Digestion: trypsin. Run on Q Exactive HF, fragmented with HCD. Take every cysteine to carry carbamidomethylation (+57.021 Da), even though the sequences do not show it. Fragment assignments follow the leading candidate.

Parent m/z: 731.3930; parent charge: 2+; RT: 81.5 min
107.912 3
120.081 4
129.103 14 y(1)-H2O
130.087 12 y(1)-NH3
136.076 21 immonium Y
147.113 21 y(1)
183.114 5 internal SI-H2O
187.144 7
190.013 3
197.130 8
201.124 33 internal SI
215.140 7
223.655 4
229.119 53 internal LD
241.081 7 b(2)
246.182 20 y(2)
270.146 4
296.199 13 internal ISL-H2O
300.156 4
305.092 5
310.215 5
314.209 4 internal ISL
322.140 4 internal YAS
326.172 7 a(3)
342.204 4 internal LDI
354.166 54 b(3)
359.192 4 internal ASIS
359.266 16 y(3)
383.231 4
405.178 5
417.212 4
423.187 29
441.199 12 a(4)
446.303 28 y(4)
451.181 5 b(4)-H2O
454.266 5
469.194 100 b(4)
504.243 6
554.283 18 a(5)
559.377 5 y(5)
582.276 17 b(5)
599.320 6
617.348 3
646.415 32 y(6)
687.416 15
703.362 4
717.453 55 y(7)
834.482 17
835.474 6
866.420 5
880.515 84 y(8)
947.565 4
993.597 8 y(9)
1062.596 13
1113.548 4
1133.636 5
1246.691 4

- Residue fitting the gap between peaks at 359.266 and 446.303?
  Difference 87.037, in line with serine (S) (residue mass 87.032).

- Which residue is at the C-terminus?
  K, that is, lysine.

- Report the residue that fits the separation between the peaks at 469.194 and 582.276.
  Between the peaks lies a gap of 113.082, matching leucine or isoleucine (L/I), for which the residue mass is 113.084.

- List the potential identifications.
  (-17.03)-QELDIYASISLVK
Chance of being right: 0.99
Likely co-fragmented peptide: ITLADLFATGIVAR, 2+, precursor 730.93. Ions: 215.140 = b(2), 687.416 = y(7), 834.482 = y(8), 947.565 = y(9), 1062.596 = y(10), 1133.636 = y(11)